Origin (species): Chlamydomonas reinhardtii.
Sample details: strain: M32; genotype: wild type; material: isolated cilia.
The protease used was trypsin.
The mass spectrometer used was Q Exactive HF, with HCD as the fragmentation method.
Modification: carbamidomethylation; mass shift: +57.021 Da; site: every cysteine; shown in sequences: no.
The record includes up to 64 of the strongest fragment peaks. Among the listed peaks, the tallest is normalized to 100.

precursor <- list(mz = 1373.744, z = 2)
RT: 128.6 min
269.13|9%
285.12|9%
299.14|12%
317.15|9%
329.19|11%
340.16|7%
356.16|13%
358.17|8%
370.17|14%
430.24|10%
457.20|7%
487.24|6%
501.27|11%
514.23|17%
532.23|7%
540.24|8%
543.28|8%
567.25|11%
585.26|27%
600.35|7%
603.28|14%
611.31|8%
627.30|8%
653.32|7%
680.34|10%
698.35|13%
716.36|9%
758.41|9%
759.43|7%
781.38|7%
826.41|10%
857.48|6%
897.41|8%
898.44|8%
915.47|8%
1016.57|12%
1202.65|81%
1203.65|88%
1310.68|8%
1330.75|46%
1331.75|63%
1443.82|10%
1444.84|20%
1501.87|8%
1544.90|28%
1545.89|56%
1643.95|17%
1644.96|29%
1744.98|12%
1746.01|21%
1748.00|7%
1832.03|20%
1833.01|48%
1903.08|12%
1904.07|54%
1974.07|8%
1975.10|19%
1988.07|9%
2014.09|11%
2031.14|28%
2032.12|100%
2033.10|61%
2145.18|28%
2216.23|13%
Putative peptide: AGSASGTAIGAASTVTIKPTFVSAVATGPR (confidence 99%)
Modified residues: none | Elemental formula: C119H200N34O40 | Calculated mass: 2745.4661 Da | Explained intensity: 49% | Bonds covered: 18 of 29 | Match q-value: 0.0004
Fragment ions:
mz,ion
269.13,b4-H2O
317.15,internal-ASGT
329.19,y3
356.16,b5-H2O
430.24,y4
501.27,y5
514.23,b7-H2O
532.23,b7
585.26,b8-H2O
600.35,y6
603.28,b8
698.35,b9-H2O
716.36,b9
758.41,y8
826.41,b11-H2O
857.48,y9
915.47,b12
1202.65,y12
1203.65,y12 isotope
1330.75,y13
1331.75,y13 isotope
1443.82,y14
1544.90,y15
1643.95,y16
1744.98,y17
1832.03,y18
1903.08,y19
1974.07,y20
2014.09,y21-NH3
2031.14,y21